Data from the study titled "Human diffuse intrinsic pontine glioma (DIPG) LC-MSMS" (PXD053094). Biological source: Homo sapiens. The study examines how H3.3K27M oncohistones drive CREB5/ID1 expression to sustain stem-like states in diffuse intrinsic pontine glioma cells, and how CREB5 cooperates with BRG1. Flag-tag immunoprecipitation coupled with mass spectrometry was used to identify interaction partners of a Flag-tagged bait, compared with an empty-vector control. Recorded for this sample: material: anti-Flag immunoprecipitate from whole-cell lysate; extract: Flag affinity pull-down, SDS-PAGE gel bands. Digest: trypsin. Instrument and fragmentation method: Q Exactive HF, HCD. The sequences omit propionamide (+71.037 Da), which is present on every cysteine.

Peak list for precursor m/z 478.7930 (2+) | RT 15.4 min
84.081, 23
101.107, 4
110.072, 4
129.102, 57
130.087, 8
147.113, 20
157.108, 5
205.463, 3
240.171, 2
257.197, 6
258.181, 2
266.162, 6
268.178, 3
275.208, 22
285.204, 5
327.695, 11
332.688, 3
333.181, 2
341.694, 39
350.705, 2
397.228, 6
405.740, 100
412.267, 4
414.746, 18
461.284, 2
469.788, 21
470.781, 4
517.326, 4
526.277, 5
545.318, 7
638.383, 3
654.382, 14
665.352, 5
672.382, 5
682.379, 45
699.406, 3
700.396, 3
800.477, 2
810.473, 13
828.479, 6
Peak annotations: 147.113 y1 +K; 275.208 y2 +K; 412.267 y3 +H; 672.382 y5 +PY; 800.477 y6 +K; 285.204 b2 +RK; 545.318 b4 +PY; 682.379 b5 +H; 341.694 b5^2; 810.473 b6 +K; 405.740 b6^2; 129.102 y1-H2O; 130.087 y1-NH3; 257.197 y2-H2O; 258.181 y2-NH3; 268.178 b2-NH3; 665.352 b5-NH3; 332.688 b5-H2O^2; 333.181 b5-NH3^2; 397.228 b6-NH3^2; 517.326 a4; 654.382 a5; 469.788 prec-H2O^2; 266.162 HK internal; 526.277 KPYH internal; 84.081 imm. K-NH3; 101.107 imm. K; 110.072 imm. H
Proposed peptides:
1) RKPYHKK - very strong, 99%
Mods: none | Mass error: -0.1 ppm | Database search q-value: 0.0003 | Residues the ladder does not order: P3-Y4